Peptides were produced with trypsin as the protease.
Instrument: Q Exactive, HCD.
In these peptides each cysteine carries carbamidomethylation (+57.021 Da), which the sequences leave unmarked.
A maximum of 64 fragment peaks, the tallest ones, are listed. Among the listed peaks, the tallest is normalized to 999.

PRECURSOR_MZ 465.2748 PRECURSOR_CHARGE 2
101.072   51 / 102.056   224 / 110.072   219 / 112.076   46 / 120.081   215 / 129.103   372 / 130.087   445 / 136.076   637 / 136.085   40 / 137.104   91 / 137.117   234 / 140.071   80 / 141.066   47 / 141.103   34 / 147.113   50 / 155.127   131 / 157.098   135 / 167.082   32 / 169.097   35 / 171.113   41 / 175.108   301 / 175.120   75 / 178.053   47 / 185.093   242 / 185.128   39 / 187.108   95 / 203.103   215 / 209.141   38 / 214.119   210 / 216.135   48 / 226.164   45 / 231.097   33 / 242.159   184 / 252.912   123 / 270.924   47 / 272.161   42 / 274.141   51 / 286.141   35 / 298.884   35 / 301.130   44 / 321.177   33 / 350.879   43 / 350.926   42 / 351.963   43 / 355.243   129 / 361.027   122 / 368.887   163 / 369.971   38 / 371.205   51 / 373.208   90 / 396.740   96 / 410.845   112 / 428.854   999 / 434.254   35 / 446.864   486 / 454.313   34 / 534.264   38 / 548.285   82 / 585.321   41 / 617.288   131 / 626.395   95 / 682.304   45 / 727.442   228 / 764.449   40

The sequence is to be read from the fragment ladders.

The uncharged mass of the precursor at m/z 465.2748 (2+) is 928.535 Da.

Stepping through the y ions from the C-terminus, beginning from water plus a proton (19.018):
y1 155.127: +136.109 = K(+8.01)
y2 242.159: +87.032 = S
y3 355.243: +113.084 = L/I
y4 454.313: +99.070 = V
y6 626.395: +172.082 = perhaps A + T (order unknown)
y7 727.442: +101.047 = T
Beyond the last y ion, up to the whole peptide (MH+): 202.10 = a gap consistent with T + T

Partial sequence: [gap 202.10]T[gap 172.082]VLSK[+8.0142]. L = Leu or Ile.

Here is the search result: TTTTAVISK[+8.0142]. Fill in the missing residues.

The gap of 202.10 is TT, calculated 202.095.
The gap of 172.082 is TA, calculated 172.085.
Calculated mass 928.532 Da; observed 928.535 Da.

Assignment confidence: 99%
Peak labels: y(1)-H2O 137.117, y(1) 155.127, a(2) 175.108, b(2)-H2O 185.093, b(2) 203.103, y(2) 242.159, b(3)-H2O 286.141, y(3) 355.243, y(4) 454.313, y(6) 626.395, y(7) 727.442